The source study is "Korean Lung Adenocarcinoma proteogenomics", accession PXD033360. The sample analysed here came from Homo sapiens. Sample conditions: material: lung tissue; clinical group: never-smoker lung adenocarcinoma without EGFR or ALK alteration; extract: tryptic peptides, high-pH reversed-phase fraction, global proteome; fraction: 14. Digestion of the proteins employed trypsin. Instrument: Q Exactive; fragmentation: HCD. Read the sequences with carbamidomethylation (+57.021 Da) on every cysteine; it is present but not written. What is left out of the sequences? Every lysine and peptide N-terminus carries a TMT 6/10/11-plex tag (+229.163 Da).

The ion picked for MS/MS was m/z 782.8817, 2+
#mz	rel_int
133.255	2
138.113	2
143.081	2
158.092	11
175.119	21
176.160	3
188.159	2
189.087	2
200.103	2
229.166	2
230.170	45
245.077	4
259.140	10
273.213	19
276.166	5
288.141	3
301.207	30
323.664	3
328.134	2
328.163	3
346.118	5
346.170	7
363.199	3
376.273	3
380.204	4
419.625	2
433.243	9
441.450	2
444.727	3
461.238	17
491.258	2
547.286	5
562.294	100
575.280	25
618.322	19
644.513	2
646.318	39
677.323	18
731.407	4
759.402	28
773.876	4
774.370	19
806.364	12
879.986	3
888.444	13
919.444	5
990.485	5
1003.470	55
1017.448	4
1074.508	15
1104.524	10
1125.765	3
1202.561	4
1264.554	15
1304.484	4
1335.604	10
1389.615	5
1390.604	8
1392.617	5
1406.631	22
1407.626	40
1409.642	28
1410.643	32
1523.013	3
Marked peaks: 175.119 [y1 +R]; 276.166 [y2 +T]; 363.199 [y3 +S]; 491.258 [y4 +Q]; 562.294 [y5 +A]; 677.323 [y6 +D]; 806.364 [y7 +E]; 919.444 [y8 +I]; 990.485 [y9 +A]; 1104.524 [y10 +N]; 1264.554 [y11 +C]; 301.207 [b1 +A]; 461.238 [b2 +C]; 575.280 [b3 +N]; 646.318 [b4 +A]; 759.402 [b5 +I]; 888.444 [b6 +E]; 1003.470 [b7 +D]; 1074.508 [b8 +A]; 1202.561 [b9 +Q]; 158.092 [y1-NH3]; 259.140 [y2-NH3]; 346.170 [y3-NH3]; 273.213 [a1]; 433.243 [a2]; 547.286 [a3]; 618.322 [a4]; 731.407 [a5]; 773.876 [p-H2O²⁺]; 774.370 [p-NH3²⁺]; 189.087 [internal ST]; 200.103 [internal AQ]; 245.077 [internal ED]; 346.118 [internal CNA]; 230.170 [intact tag]
Putative peptide: ACNAIEDAQSTR
Chance of being right: 99%
Other possibilities: none found
Formula: C59[13C]4H106N19[15N]O24S; Error: -1.6 ppm; Backbone bonds with an ion: 11 of 11; Neutral mass: 1563.749 Da